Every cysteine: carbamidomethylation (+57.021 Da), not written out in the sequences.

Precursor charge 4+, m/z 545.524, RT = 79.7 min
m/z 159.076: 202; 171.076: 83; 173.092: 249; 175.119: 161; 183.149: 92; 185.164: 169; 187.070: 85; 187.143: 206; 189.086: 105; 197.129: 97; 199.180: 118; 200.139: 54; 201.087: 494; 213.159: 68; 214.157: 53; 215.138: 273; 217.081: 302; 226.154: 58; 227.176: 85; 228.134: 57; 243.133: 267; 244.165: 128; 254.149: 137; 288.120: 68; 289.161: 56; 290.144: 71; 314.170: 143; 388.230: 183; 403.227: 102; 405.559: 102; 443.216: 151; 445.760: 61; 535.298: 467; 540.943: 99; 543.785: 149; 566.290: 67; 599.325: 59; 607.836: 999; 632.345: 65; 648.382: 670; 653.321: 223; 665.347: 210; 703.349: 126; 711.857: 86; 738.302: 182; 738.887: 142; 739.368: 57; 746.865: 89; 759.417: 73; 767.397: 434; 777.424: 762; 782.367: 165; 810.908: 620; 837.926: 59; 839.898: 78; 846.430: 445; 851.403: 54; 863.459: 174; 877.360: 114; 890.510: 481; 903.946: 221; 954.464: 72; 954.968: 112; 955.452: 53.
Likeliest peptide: GTITDASGFDPMRDAEVLRK
Match confidence: 90%
Modified residues: none
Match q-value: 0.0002
Protein's organism: Cricetulus griseus
Neutral mass: 2178.067 Da
What each peak is:
* 159.076 = b2
* 200.139 = y3-NH3++
* 244.165 = a3
* 254.149 = b3-H2O
* 288.120 = int(TDA)
* 405.559 = y10+++
* 540.943 = y14+++
* 599.325 = y10-NH3++
* 607.836 = y10++
* 665.347 = y11++
* 738.887 = y12++
* 767.397 = y13++
* 810.908 = y14++
* 837.926 = y15-NH3++
* 846.430 = y15++
* 903.946 = y16++
* 954.464 = y17++
* 954.968 = y17++ M+1
Probably mixed in: AEIELFVNR (2+), giving y1 175.119, b2 201.087, y2 289.161, b3 314.170, y3 388.230, b4 443.216, y4 535.298, y5 648.382, y6 777.424, y7 890.510

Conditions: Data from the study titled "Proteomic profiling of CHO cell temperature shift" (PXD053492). Sample organism: Cricetulus griseus. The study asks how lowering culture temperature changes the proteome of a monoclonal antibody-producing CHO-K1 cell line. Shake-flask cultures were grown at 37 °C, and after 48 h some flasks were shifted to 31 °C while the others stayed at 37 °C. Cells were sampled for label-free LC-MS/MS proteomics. Sample details: strain: CHO-K1 (monoclonal antibody producing); material: cells; medium: SFM-II; treatment: temperature shift to 31 °C. Proteins were cut into peptides with trypsin. Acquisition: HCD on Orbitrap Eclipse.